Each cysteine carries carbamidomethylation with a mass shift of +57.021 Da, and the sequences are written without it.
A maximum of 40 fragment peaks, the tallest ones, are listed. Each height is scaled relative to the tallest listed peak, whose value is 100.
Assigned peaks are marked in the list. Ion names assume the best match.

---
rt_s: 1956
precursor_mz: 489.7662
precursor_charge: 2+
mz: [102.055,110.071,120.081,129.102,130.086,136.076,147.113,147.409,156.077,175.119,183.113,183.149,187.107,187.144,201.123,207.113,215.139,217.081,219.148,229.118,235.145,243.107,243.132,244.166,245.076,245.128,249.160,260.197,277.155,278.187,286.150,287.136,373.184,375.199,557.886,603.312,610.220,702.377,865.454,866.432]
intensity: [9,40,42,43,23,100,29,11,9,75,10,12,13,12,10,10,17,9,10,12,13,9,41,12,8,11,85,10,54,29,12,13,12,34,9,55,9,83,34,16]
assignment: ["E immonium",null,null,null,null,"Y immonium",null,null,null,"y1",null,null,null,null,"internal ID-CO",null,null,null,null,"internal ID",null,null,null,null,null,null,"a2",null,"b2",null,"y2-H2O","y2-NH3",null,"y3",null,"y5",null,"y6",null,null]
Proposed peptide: IYVIDAER
Certainty: 0.99
Modifications: none; Monoisotopic mass: 977.5182 Da; Error: -0.4 ppm; Explained intensity: 52%

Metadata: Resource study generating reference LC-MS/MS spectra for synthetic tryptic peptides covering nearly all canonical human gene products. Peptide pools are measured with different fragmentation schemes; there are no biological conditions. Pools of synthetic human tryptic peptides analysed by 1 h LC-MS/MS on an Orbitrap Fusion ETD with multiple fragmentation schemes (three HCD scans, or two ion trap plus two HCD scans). Experimental condition: run type: standard. Fragment ions were generated by HCD. Material: synthetic peptides.